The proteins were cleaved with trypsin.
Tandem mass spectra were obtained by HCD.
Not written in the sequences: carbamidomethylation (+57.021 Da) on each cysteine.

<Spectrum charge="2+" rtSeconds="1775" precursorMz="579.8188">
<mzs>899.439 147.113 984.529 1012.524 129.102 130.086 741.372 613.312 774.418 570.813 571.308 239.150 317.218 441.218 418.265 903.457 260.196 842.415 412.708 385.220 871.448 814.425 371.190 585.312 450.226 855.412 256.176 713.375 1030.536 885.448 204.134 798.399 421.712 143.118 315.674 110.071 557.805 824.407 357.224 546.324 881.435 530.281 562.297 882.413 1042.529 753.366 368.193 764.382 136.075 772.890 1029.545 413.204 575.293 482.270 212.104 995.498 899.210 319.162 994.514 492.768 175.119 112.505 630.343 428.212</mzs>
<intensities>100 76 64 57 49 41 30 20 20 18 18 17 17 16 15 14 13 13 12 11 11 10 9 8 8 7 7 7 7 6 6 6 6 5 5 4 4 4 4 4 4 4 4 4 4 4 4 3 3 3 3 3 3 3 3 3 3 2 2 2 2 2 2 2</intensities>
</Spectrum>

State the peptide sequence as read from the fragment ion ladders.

For precursor m/z 579.8188 and charge 2+: neutral mass 1157.623 Da.

y ions: C-terminus first, starting mass water plus a proton (19.018):
y1 147.113: +128.095 = K
y2 260.196: +113.083 = L/I
y3 317.218: +57.022 = G
y4 418.265: +101.047 = T
y5 546.324: +128.059 = Q
y7 774.418: +228.094 = maybe D + L/I, or E + V, or M + P, or N + N; order not shown
y8 903.457: +129.039 = E
From the last y ion to the intact peptide (MH+): 255.17 = maybe R + V; order not shown

b series (read from the N-terminus; start 1.007, a proton):
b2 256.176: +255.169 = maybe R + V; order not shown
b3 385.220: +129.044 = E
b4 482.270: +97.050 = P
b5 613.312: +131.042 = M
b6 741.372: +128.060 = Q
b7 842.415: +101.043 = T
b8 899.439: +57.024 = G
b9 1012.524: +113.085 = L/I
The last b ion falls 128.10 short of MH+ minus water, which corresponds to K

Together the steps give <255.169>EPMQTGLK, with each open stretch written as its mass. Mass does not tell L from I, so L stands for either.

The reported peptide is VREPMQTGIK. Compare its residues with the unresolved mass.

255.169 Da is VR, whose residues add up to 255.170.
Whole peptide: calculated 1157.623 Da, measured 1157.623.

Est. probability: 0.99
Labelled peaks: y1 = 147.113, y2 = 260.196, y3 = 317.218, y4 = 418.265, y5 = 546.324, y7 = 774.418, y8 = 903.457, y9++ = 530.281, b2 = 256.176, b3 = 385.220, b4 = 482.270, b5 = 613.312, b6 = 741.372, b6++ = 371.190, b7 = 842.415, b7++ = 421.712, b8 = 899.439, b8++ = 450.226, b9 = 1012.524, y1-H2O = 129.102, y1-NH3 = 130.086, y8-H2O = 885.448, y9-NH3 = 1042.529, b2-NH3 = 239.150, b3-NH3 = 368.193, b7-H2O = 824.407, b7-H2O++ = 412.708, b7-NH3++ = 413.204, b8-H2O = 881.435, b8-NH3 = 882.413, b8-H2O++ = 441.218, b9-H2O = 994.514, b9-NH3 = 995.498, a3 = 357.224, a5 = 585.312, a6 = 713.375, a7 = 814.425, a8 = 871.448, a9 = 984.529, parent-H2O++ = 570.813, parent-NH3++ = 571.308